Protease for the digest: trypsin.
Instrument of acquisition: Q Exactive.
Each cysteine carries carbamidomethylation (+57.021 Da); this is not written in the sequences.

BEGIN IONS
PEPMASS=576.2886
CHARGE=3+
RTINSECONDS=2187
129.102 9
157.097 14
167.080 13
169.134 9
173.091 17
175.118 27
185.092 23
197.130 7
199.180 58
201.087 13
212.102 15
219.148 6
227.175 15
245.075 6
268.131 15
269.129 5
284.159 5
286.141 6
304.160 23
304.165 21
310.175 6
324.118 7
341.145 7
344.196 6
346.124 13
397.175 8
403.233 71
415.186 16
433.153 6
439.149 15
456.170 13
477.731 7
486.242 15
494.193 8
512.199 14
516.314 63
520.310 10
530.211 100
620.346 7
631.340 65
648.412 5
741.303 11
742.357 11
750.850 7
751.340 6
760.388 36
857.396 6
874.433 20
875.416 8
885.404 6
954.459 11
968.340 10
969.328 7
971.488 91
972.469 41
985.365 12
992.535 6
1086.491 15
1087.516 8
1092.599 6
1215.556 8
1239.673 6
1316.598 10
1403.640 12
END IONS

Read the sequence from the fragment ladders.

In neutral form, the 3+ precursor at m/z 576.2886 has a mass of 1725.844 Da.

Take water plus a proton (19.018) as the start and read the y series from the C-terminus:
y1 175.118: +156.100 = R
y2 304.160: +129.042 = E
y3 403.233: +99.073 = V
y4 516.314: +113.081 = L/I
y5 631.340: +115.026 = D
y6 760.388: +129.048 = E
y7 874.433: +114.045 = N
y8 971.488: +97.055 = P
y10 1215.556: +244.068 = possibly D + E
y11 1316.598: +101.042 = T
y12 1403.640: +87.042 = S
Gap from the last y ion to MH+: 323.21 = an open gap

Together the steps give {323.21}ST{244.068}PNEDLVER, with each open stretch written as its mass. L stands for leucine or isoleucine, which have the same mass.

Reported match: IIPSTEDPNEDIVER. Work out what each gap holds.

323.21 Da is IIP, whose residues add up to 323.221.
244.068 Da is ED, whose residues add up to 244.070.
The peptide's calculated mass is 1725.842 Da.

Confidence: secure, 99%
What each peak is:
y1: 175.118
y2: 304.160
y3: 403.233
y4: 516.314
y5: 631.340
y6: 760.388
y7: 874.433
y8: 971.488
y8²⁺: 486.242
y9: 1086.491
y10: 1215.556
y11: 1316.598
y12: 1403.640
y13²⁺: 750.850
b2: 227.175
y7-NH3: 857.396
y8-NH3: 954.459
y8-NH3²⁺: 477.731
a2: 199.180
int. PS-CO: 157.097
int. PS-H2O: 167.080
int. PS: 185.092
int. PN: 212.102
int. ED: 245.075
int. PST-H2O: 268.131
int. PST: 286.141
int. PNE: 341.145
int. TED: 346.124
int. PSTE: 415.186
int. EDPN: 456.170
int. PSTED: 530.211